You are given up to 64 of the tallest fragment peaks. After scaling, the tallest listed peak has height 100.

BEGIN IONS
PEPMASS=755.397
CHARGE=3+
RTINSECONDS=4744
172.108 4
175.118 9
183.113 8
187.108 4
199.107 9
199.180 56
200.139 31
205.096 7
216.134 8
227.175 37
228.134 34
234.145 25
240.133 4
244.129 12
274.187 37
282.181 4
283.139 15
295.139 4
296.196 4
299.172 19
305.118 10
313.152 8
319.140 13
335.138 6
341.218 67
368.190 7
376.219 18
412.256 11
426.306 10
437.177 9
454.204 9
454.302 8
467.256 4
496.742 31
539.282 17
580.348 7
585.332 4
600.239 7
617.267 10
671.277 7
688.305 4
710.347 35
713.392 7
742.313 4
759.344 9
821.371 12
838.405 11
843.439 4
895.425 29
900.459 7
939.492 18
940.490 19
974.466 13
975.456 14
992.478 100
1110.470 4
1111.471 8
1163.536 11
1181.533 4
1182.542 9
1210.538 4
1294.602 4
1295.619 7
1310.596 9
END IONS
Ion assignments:
234.145 y2
376.219 y4
539.282 y5
710.347 y7
838.405 y8
895.425 y9
992.478 y10
496.742 y10++
1163.536 y12
227.175 b2
341.218 b3
454.302 b4
216.134 y2-H2O
821.371 y8-NH3
974.466 y10-H2O
975.456 y10-NH3
199.180 a2
426.306 a4
187.108 SV internal
200.139 IN-CO internal
205.096 FG internal
228.134 IN internal
244.129 VSG internal
283.139 PGQ internal
299.172 NIA internal
319.140 FGN internal
412.256 INIA internal
454.204 PGQGN internal
617.267 PGQGNY internal
Rank 1: IINIASVSGVFGNPGQGNYAASK [very strong]
PTMs: none
Elemental formula: C100H158N28O32
Calculated mass: 2263.1597 Da
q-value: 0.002
Measured neutral mass: 2263.169 Da

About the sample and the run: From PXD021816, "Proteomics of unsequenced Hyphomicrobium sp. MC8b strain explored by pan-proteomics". The sample was prepared from Hyphomicrobium sp. MC8b. Sample details: strain: MC8b; material: cells; medium: mineral minimal medium; time: exponential phase; genome: PRJEB40967. enzyme=trypsin. For these measurements the instrument was Q Exactive HF.